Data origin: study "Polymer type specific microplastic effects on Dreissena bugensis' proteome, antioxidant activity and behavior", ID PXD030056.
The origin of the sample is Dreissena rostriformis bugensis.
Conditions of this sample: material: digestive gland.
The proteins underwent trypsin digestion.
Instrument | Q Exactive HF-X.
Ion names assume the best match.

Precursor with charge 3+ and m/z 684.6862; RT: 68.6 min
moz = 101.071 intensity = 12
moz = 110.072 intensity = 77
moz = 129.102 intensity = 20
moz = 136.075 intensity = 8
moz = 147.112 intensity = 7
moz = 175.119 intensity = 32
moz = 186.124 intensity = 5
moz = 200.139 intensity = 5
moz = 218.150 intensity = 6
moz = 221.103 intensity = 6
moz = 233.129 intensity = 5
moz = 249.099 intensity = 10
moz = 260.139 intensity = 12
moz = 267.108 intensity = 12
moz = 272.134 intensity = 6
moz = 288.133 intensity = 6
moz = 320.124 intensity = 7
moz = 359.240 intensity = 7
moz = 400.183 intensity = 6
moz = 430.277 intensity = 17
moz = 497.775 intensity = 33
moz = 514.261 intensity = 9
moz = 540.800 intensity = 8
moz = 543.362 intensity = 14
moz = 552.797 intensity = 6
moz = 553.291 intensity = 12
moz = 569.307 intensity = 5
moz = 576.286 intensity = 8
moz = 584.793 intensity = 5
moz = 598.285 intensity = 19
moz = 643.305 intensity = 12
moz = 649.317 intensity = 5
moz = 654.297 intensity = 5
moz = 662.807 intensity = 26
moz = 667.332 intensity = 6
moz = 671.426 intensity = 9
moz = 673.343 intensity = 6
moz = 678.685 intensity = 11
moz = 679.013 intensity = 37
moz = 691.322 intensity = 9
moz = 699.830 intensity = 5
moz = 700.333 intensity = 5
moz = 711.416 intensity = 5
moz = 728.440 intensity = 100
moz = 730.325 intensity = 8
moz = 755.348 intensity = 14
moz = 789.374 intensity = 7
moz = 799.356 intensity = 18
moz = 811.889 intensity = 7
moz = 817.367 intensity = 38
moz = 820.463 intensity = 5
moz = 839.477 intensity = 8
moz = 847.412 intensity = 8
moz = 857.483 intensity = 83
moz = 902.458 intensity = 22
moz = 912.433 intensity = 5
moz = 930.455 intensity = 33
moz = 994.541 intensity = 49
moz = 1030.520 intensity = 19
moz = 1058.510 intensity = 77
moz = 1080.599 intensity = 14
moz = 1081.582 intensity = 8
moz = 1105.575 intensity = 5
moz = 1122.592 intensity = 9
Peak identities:
* 175.119 = y1
* 359.240 = y3
* 430.277 = y4
* 543.362 = y5
* 671.426 = y6
* 728.440 = y7
* 857.483 = y8
* 994.541 = y9
* 497.775 = y9^2
* 1122.592 = y10
* 272.134 = b2
* 514.261 = b4
* 643.305 = b5
* 817.367 = b7
* 930.455 = b8
* 1058.510 = b9
* 598.285 = b10^2
* 662.807 = b11^2
* 691.322 = b12^2
* 755.348 = b13^2
* 811.889 = b14^2
* 847.412 = b15^2
* 711.416 = y7-NH3
* 839.477 = y8-H2O
* 1105.575 = y10-NH3
* 552.797 = y10-H2O^2
* 553.291 = y10-NH3^2
* 799.356 = b7-H2O
* 400.183 = b7-H2O^2
* 912.433 = b8-H2O
* 654.297 = b11-NH3^2
* 789.374 = a7
* 902.458 = a8
* 1030.520 = a9
* 678.685 = prec-H2O^3
* 679.013 = prec-NH3^3
* 249.099 = internal HE-H2O
* 267.108 = internal HE
* 101.071 = imm Q
* 110.072 = imm H
Best candidate: RDLEESSLQHEGQIAALR - high, 99%
Modified residues: none; Formula: C85H142N28O31; Calculated mass: 2051.0396 Da; Precursor error: -1.4 ppm; Intensity explained: 84%; Bond coverage: 13 of 17; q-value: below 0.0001; Neutral mass: 2051.037 Da; Order not shown by the fragments: R1-D2, L3-E4, A16-L17